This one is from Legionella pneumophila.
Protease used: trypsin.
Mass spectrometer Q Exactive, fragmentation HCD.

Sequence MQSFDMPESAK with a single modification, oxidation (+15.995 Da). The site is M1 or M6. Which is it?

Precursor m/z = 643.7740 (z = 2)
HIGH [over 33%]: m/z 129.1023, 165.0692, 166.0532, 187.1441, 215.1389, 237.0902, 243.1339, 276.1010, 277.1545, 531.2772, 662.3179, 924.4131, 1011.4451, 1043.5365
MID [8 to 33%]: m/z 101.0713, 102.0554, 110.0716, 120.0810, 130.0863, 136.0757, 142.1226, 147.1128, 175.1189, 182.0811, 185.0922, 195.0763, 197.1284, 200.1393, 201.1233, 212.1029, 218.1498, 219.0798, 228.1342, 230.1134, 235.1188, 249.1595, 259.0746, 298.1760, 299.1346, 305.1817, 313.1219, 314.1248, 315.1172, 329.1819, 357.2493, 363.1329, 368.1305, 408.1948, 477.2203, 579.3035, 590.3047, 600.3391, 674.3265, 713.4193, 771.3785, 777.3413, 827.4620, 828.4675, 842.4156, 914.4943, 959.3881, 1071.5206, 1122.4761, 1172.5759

The site of modification is M1; the peptide is M(+15.99)QSFDMPESAK. The ion evidence from b2 at 276.1010, y8 at 924.4131 and y9 at 1011.4451 matches a modified M1 and not a modification on M6.

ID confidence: secure
Peak annotations:
immonium Q: 101.0713
immonium E: 102.0554
immonium F: 120.0810
y1-H2O: 129.1023
y1-NH3: 130.0863
y1: 147.1128
y2-H2O: 200.1393
y2-NH3: 201.1233
b2-CH4SO: 212.1029
y2: 218.1498
b2-NH3: 259.0746
b2: 276.1010
b3-CH4SO: 299.1346
y3: 305.1817
b3: 363.1329
y5: 531.2772
y6: 662.3179
y7: 777.3413
y8: 924.4131
y9: 1011.4451
y10-NH3: 1122.4761